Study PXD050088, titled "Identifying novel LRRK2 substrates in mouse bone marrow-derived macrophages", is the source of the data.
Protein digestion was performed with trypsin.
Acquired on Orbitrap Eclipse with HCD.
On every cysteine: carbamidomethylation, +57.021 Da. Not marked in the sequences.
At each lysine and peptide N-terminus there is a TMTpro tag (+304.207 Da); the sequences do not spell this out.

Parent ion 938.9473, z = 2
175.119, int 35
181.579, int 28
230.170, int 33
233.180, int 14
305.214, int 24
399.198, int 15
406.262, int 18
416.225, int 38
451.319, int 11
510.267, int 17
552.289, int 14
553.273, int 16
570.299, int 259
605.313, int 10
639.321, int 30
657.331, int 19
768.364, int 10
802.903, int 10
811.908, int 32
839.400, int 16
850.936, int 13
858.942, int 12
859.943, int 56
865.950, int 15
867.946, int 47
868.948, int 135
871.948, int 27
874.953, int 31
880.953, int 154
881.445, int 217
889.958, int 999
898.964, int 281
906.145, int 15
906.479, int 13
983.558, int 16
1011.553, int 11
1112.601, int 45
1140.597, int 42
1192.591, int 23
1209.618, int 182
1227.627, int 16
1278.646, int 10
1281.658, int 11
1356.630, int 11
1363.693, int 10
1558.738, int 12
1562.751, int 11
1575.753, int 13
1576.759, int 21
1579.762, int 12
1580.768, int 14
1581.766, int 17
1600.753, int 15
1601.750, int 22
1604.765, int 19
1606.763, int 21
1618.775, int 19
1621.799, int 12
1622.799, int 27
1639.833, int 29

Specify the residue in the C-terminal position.
Arginine (R)

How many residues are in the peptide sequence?
15 residues long.

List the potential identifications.
1) TSSGFRAES[Phospho]PGPGSR - 0.99

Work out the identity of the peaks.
[(175.119, "y1"), (305.214, "tag ion"), (399.198, "y4-NH3"), (406.262, "b1"), (416.225, "y4"), (552.289, "y6-H2O"), (553.273, "y6-NH3"), (570.299, "y6"), (605.313, "b9-H3PO4++"), (639.321, "y7-H3PO4"), (768.364, "y8-H3PO4"), (802.903, "b14-H3PO4++"), (839.400, "y9-H3PO4"), (889.958, "precursor-H3PO4++"), (983.558, "a7"), (1011.553, "b7"), (1112.601, "a8"), (1140.597, "b8"), (1209.618, "b9-H3PO4"), (1363.693, "b11-H3PO4")]

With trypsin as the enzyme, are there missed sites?
After R6; 1 in total.

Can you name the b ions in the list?
b1, b7 and b8.

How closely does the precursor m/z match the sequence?
The error is 0.0 ppm, given a calculated m/z of 938.9473.